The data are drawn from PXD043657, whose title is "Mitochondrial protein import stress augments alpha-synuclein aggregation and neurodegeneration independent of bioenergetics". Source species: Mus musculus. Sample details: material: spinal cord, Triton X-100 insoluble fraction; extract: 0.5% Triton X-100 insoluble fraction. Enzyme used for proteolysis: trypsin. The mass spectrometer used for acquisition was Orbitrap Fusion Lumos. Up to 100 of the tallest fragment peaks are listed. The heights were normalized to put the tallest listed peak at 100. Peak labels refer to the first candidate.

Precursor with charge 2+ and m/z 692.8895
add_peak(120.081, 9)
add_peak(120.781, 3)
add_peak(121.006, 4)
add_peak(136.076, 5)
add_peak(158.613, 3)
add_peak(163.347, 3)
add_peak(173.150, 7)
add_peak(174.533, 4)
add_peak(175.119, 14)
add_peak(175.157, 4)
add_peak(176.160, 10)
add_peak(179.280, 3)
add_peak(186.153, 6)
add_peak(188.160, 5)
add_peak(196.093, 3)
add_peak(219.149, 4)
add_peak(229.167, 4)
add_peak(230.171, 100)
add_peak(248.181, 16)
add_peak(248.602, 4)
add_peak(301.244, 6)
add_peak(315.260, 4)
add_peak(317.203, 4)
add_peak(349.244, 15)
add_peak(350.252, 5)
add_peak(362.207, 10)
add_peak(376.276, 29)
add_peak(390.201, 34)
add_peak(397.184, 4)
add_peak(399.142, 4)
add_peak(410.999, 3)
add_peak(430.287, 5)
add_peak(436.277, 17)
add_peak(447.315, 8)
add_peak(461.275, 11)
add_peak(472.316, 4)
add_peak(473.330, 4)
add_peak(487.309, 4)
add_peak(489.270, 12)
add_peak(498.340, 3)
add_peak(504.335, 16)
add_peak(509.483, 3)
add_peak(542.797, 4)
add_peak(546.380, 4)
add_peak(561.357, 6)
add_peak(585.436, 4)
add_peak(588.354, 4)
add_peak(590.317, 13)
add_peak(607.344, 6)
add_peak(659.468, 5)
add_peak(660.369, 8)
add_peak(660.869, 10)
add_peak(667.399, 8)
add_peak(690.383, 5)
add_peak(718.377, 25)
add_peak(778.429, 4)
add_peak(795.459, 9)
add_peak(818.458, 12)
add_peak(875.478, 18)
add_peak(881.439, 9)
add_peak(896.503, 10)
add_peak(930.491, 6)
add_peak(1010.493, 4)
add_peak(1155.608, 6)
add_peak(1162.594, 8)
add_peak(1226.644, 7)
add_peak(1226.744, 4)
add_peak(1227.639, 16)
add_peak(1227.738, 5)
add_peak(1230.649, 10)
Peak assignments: 376.28 [y1]; 504.34 [y2]; 667.40 [y3]; 795.46 [y4]; 896.50 [y5]; 390.20 [b1]; 489.27 [b2]; 590.32 [b3]; 718.38 [b4]; 881.44 [b5]; 487.31 [y2-NH3]; 778.43 [y4-NH3]; 362.21 [a1]; 461.28 [a2]; 690.38 [a4]; 136.08 [immonium Y]; 230.17 [tag ion]
Putative peptide: [TMT6plex]-C[Carbamidomethyl]VTQYQK[TMT6plex], probability 99%
Monoisotopic mass: 1383.7586 Da; Error: +4.2 ppm; Matched intensity: 47%; Backbone bonds with an ion: 6 of 6; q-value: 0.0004